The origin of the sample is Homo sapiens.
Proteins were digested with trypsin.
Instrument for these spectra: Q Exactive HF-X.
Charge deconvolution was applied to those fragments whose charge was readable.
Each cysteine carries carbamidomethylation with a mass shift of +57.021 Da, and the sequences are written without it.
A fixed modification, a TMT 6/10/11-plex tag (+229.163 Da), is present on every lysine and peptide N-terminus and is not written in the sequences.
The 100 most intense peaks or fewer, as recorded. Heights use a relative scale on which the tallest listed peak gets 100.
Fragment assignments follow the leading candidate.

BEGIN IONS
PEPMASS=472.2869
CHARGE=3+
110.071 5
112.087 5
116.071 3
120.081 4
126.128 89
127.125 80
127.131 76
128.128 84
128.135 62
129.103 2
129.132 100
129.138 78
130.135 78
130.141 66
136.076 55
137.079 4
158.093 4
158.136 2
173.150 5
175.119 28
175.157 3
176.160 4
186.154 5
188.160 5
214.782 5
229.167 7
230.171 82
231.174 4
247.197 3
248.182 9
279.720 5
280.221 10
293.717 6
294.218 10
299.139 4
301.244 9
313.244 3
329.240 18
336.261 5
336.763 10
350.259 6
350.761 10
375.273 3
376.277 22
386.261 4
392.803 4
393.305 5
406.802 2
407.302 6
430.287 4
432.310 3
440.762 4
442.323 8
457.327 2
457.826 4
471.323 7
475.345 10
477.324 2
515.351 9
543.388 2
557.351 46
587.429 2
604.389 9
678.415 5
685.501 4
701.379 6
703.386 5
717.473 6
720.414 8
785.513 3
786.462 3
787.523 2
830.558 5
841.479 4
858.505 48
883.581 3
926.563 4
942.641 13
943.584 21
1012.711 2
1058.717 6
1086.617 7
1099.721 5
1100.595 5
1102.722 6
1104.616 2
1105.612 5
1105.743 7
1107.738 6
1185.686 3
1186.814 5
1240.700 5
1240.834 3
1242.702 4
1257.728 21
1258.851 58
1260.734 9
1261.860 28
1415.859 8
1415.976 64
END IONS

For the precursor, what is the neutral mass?
1413.839 Da. Working: subtract the proton mass 1.00728 from the m/z, then multiply by 3.

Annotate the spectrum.
175.119 = y1; 858.505 = y4; 1086.617 = y6; 329.240 = b1; 442.323 = b2; 557.351 = b3; 720.414 = b4; 158.093 = y1-NH3; 515.351 = y2-NH3; 678.415 = y3-NH3; 841.479 = y4-NH3; 301.244 = a1; 112.087 = imm. R-NH3; 136.076 = imm. Y; 230.171 = cleaved tag; 126.128 = reporter ion; 127.125 = reporter ion; 127.131 = reporter ion; 128.128 = reporter ion; 128.135 = reporter ion; 129.132 = reporter ion; 129.138 = reporter ion; 130.135 = reporter ion; 130.141 = reporter ion; 137.079 = imm. Y M+1; 231.174 = cleaved tag M+1

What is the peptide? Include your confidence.
VLDYYKR
Reliability: 0.90

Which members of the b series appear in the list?
b1, b2, b3 and b4.

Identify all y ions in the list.
y1, y4 and y6.

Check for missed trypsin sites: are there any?
The sequence shows 1: after K6.